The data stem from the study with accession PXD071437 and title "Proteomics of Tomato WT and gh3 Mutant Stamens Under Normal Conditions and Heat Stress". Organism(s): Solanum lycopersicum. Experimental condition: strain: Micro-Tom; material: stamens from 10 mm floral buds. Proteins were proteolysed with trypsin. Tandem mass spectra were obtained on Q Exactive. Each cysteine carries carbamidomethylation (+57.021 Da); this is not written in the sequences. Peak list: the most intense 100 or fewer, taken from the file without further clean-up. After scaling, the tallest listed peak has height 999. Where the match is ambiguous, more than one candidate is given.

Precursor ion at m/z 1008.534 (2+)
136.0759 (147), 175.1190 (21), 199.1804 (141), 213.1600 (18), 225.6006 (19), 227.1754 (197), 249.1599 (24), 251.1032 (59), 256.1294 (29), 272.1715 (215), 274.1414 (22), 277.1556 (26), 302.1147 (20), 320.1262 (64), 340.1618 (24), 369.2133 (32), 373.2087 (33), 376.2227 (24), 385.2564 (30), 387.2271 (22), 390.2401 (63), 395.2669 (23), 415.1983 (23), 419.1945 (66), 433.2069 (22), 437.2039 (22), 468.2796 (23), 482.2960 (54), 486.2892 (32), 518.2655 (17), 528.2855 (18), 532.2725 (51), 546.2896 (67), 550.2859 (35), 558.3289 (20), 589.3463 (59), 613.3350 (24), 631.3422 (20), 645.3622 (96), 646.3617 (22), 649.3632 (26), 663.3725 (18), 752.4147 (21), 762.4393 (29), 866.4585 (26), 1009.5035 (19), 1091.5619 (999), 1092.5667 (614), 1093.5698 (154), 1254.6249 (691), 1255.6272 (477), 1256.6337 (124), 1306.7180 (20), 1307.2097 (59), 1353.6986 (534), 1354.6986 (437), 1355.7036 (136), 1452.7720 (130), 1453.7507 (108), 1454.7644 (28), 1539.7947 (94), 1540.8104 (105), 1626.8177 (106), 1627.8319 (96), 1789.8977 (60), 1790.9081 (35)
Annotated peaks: 175.1190 [y1]; 272.1715 [y2]; 385.2564 [y3]; 589.3463 [y5]; 752.4147 [y6]; 866.4585 [y7]; 1091.5619 [y9]; 546.2896 [y9 2+]; 1254.6249 [y10]; 1353.6986 [y11]; 1452.7720 [y12]; 1539.7947 [y13]; 1626.8177 [y14]; 1789.8977 [y15]; 227.1754 [b2]; 390.2401 [b3]; 663.3725 [b6]; 762.4393 [b7]; 645.3622 [b6-H2O]; 199.1804 [a2]; 249.1599 [int(LY-CO)]; 251.1032 [int(YS)]; 256.1294 [int(SSV-H2O)]; 274.1414 [int(SSV)]; 277.1556 [int(LY)]; 340.1618 [int(PQN)]; 373.2087 [int(SSVV)]; 437.2039 [int(YSSV)]; 136.0759 [immonium Y]; 646.3617 [b6-H2O M+1]; 1092.5667 [y9 M+1]; 1093.5698 [y9 M+2]; 1255.6272 [y10 M+1]; 1256.6337 [y10 M+2]; 1354.6986 [y11 M+1]; 1355.7036 [y11 M+2]; 1540.8104 [y13 M+1]; 1627.8319 [y14 M+1]; 1790.9081 [y15 M+1]
Proposed peptide: ILYSSVVYPQNYGFIPR, 99%
Mods: none; Monoisotopic mass: 2015.0516 Da; Cleavages seen: 13 of 16; Organism: Solanum lycopersicum; Neutral mass: 2015.053 Da